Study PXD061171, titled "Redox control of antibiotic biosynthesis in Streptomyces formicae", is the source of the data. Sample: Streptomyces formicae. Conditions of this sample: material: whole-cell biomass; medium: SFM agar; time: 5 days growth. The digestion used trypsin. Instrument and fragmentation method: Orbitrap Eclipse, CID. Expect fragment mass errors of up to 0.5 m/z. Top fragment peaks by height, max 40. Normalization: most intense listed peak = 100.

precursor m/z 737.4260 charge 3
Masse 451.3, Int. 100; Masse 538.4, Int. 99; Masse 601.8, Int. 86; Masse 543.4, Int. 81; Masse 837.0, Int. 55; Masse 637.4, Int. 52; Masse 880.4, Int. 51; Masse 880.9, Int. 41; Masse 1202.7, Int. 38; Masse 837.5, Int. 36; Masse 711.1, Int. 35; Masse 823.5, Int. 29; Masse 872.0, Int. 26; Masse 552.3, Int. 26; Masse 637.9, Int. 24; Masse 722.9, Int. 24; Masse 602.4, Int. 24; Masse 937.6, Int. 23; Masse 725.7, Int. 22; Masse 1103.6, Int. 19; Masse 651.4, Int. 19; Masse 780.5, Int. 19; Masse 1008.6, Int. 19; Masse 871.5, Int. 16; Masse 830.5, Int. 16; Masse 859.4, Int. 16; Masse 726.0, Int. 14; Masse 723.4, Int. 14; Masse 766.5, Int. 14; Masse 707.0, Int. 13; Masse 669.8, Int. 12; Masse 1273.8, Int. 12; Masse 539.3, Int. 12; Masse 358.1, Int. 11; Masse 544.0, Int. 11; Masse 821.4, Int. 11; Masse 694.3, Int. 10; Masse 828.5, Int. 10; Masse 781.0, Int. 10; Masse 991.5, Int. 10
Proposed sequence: (+304.21)-NIAQVTTAVANGDLSK(+304.21), 0.99
Formula: C83[13C]14H166N22[15N]4O31
Precursor error: -0.1 ppm
Share of listed intensity explained: 72%
Protein's organism: Streptomyces formicae
Interpreted peaks:
y1	451.3
y2	538.4
y2 13C	539.3
b8-H2O++	543.4
b8++	552.3
b9++	601.8
b10++	637.4
y3	651.4
b11++	694.3
b12++	722.9
y4	766.5
b13++	780.5
y5	823.5
b5	830.5
b14++	837.0
b15-H2O++	871.5
b15++	880.4
y6	937.6
y7-NH3	991.5
y7	1008.6
b8	1103.6
b9	1202.7
b10	1273.8